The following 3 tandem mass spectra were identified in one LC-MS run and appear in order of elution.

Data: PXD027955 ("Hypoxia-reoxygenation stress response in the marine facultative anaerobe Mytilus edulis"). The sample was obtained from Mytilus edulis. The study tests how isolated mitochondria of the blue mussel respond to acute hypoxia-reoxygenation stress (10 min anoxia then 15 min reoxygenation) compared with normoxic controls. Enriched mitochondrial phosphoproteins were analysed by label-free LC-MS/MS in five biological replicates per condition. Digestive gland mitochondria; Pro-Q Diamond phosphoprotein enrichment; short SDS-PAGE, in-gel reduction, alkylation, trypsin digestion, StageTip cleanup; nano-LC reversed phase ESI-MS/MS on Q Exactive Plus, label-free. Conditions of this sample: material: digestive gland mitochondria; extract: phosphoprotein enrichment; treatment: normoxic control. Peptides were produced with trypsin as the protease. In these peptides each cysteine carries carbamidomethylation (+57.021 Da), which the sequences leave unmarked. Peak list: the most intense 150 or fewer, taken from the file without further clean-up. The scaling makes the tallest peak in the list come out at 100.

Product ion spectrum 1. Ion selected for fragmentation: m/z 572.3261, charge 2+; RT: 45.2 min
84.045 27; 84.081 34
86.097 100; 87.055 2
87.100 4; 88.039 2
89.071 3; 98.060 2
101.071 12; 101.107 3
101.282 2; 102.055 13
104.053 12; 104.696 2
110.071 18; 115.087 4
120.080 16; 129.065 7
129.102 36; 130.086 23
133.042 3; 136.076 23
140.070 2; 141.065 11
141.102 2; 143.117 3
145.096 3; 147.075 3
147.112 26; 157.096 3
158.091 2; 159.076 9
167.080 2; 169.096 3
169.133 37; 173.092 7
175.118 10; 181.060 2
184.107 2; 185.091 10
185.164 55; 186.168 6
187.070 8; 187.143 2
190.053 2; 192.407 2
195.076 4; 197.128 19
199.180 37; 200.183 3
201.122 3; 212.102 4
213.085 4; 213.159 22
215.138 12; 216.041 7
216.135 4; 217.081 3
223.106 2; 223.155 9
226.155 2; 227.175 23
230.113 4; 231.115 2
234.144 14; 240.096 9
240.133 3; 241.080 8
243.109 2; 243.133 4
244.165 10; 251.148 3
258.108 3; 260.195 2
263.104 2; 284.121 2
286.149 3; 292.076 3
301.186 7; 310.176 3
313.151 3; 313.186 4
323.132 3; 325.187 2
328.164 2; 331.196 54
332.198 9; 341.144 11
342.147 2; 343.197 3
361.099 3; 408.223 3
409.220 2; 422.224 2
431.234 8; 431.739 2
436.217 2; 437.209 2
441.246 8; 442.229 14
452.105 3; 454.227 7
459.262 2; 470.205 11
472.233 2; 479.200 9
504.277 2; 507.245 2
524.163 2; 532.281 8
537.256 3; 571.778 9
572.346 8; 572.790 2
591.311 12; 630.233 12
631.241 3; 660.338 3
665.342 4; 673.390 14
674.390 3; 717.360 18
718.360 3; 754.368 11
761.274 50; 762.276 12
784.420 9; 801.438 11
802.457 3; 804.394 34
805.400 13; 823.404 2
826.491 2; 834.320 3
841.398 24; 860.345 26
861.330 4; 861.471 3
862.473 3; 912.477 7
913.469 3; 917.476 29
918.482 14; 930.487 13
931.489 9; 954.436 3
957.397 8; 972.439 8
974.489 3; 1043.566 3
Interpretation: VLEQTLQPSK isolated at M+1
Confidence: 99%
Next best: nothing close
Backbone bonds with an ion: 7 of 9 | Source protein: LRRC16 (MEDL_34273, A0A8S3SGV3) | Neutral mass: 1142.638 Da (M+1 peak)
Ion assignments: 84.045 immonium E-H2O | 84.081 immonium K-NH3 | 86.097 immonium L/I | 87.100 immonium L/I iso1 | 101.071 immonium Q | 101.107 immonium K | 102.055 immonium E | 129.102 y1-H2O | 130.086 y1-NH3 | 147.112 y1 | 185.164 a2 | 186.168 a2 iso1 | 213.159 b2 | 216.135 y2-H2O | 234.144 y2 | 313.151 internal QPS | 313.186 y3-H2O | 325.187 internal QTL-H2O | 331.196 y3 | 332.198 y3 iso1 | 343.197 internal QTL | 441.246 y4-H2O | 442.229 y4-NH3 | 673.390 y6 | 674.390 y6 iso1 | 784.420 y7-NH3 | 801.438 y7 | 912.477 y8-H2O | 913.469 y8-NH3 | 930.487 y8 | 931.489 y8 iso1 | 1043.566 y9

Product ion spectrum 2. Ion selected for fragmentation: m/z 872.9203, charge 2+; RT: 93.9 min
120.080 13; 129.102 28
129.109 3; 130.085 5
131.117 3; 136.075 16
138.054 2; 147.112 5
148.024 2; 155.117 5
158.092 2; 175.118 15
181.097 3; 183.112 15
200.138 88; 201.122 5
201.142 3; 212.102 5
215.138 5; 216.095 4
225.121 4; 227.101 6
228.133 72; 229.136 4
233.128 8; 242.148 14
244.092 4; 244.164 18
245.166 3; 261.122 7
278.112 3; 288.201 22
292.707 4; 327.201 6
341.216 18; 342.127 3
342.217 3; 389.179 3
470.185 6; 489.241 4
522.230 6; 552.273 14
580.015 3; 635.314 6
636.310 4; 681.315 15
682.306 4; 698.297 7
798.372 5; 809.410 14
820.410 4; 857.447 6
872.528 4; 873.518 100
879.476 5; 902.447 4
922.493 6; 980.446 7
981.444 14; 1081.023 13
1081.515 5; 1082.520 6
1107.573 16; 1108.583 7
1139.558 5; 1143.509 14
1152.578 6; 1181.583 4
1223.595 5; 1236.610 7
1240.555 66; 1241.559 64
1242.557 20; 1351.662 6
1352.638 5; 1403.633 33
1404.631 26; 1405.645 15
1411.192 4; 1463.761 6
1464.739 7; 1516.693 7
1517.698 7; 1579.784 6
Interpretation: NIIYPYQYTYSYR isolated at M+1
Confidence: 99%
Next best: nothing close
Backbone bonds with an ion: 6 of 12 | Source protein: ERGIC1 (MEDL_16667, A0A8S3QZH7) | Neutral mass: 1743.826 Da (M+1 peak)
Ion assignments: 136.075 immonium Y | 158.092 y1-NH3 | 175.118 y1 | 200.138 a2 | 201.142 a2 iso1 | 228.133 b2 | 229.136 b2 iso1 | 233.128 internal YP-CO | 261.122 internal YP | 341.216 b3 | 342.217 b3 iso1 | 389.179 internal PYQ | 980.446 y7 | 981.444 y7 iso1 | 1143.509 y8 | 1240.555 y9 | 1241.559 y9 iso1 | 1242.557 y9 iso2 | 1403.633 y10 | 1404.631 y10 iso1 | 1405.645 y10 iso2 | 1516.693 y11 | 1517.698 y11 iso1

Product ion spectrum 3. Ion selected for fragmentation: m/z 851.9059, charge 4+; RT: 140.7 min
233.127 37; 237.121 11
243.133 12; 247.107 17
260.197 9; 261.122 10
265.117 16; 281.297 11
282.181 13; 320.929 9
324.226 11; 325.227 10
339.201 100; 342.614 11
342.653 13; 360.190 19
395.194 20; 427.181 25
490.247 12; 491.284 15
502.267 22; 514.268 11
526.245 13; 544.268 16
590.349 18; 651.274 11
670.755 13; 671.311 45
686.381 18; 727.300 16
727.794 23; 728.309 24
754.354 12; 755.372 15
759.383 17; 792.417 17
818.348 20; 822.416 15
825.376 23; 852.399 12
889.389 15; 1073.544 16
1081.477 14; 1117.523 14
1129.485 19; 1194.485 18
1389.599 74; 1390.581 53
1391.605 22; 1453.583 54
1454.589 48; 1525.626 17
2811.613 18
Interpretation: YTIIVSATASDAAPLQYLAPYSGCAM(ox)GEYFR isolated at M+2
Confidence: 85%
Next best: something unlisted, probability 15%
Backbone bonds with an ion: 8 of 30 | Neutral mass: 3403.594 Da (M+2 peak)
Ion assignments: 237.121 a2 | 243.133 y3++ | 247.107 b2-H2O | 265.117 b2 | 282.181 internal APL | 339.201 internal PLQ | 360.190 b3-H2O | 491.284 b4 | 502.267 internal PLQY | 590.349 b5 | 671.311 y5 | 686.381 internal PLQYLA | 727.300 y12++ | 754.354 y6-CH4SO | 818.348 y6 | 889.389 y7 | 1453.583 y12 | 1454.589 y12 iso1